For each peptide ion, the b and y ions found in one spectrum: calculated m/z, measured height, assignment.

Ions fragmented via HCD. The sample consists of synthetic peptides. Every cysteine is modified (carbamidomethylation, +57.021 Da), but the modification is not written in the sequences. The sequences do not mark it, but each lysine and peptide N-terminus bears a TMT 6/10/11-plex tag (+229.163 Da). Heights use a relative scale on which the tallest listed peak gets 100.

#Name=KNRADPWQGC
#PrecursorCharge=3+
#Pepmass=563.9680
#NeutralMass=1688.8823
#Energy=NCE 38
(179.048 31) y1
(236.070 19) y2
(364.129 3) y3
(429.290 4) b3²⁺
(464.808 2) b4²⁺
(522.322 100) b5²⁺
(570.848 7) b6²⁺
(647.261 3) y5
(663.888 14) b7²⁺
(727.917 7) b8²⁺
(756.428 3) b9²⁺
(1043.636 2) b5
//

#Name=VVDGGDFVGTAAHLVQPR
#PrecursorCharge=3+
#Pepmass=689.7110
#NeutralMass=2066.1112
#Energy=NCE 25
(272.172 50) y2
(329.239 17) b1
(375.224 100) y6²⁺
(400.230 50) y3
(410.743 33) y7²⁺
(446.262 33) y8²⁺
(496.785 33) y9²⁺
(499.299 67) y4
(525.296 67) y10²⁺
(543.334 33) b3
(574.830 33) y11²⁺
(612.383 83) y5
(648.365 67) y12²⁺
(728.375 67) b13²⁺
(749.442 83) y6
(762.900 17) y15²⁺
(772.404 100) b6
(784.917 50) b14²⁺
(820.479 50) y7
(834.451 33) b15²⁺
(891.516 33) y8
(898.481 17) b16²⁺
(919.472 67) b7
(1018.541 17) b8
(1049.585 50) y10
//

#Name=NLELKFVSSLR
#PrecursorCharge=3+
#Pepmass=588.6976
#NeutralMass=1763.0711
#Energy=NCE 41
(175.119 100) y1
(288.203 6) y2
(344.213 44) b1
(375.235 8) y3
(457.297 22) b2
(462.267 17) y4
(528.845 72) b5²⁺
(533.335 7) y7²⁺
(561.336 15) y5
(586.340 43) b3
(589.877 17) y8²⁺
(602.379 52) b6²⁺
(651.913 24) b7²⁺
(654.398 13) y9²⁺
(695.429 24) b8²⁺
(699.424 16) b4
(708.404 19) y6
(710.940 17) y10²⁺
(738.945 21) b9²⁺
(795.487 37) b10²⁺
(1065.662 6) y7
(1178.746 3) y8
(1307.788 3) y9
(1420.873 4) y10
//

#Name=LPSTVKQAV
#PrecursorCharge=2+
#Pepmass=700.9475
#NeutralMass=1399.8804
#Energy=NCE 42
(118.086 1) y1
(343.254 100) b1
(440.307 3) b2
(527.339 5) b3
(529.824 2) y8²⁺
(542.860 8) b6²⁺
(606.889 8) b7²⁺
(628.387 12) b4
(642.408 3) b8²⁺
(674.440 25) y4
(727.455 6) b5
(773.508 7) y5
(874.556 5) y6
(961.588 6) y7
(1058.641 41) y8
//

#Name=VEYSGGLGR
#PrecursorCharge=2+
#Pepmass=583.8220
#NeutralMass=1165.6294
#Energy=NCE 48
(175.119 99) y1
(232.140 17) y2
(329.239 66) b1
(345.224 5) y3
(402.246 11) y4
(458.281 100) b2
(459.267 34) y5
(546.299 13) y6
(621.345 26) b3
(708.377 15) b4
(709.363 30) y7
(765.398 27) b5
(822.419 36) b6
(838.405 14) y8
//

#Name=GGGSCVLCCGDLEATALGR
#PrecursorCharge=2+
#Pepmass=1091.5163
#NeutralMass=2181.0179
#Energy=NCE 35
(175.119 29) y1
(232.140 14) y2
(287.192 15) b1
(344.213 15) b2
(401.235 12) b3
(416.262 11) y4
(488.267 19) b4
(588.346 48) y6
(648.297 45) b5
(717.389 13) y7
(747.366 55) b6
(830.473 100) y8
(860.450 57) b7
(945.500 10) y9
(1002.521 17) y10
(1020.480 31) b8
(1162.552 25) y11
(1180.511 10) b9
(1322.583 33) y12
(1352.559 56) b11
(1435.667 26) y13
(1465.644 12) b12
(1694.766 9) y15
//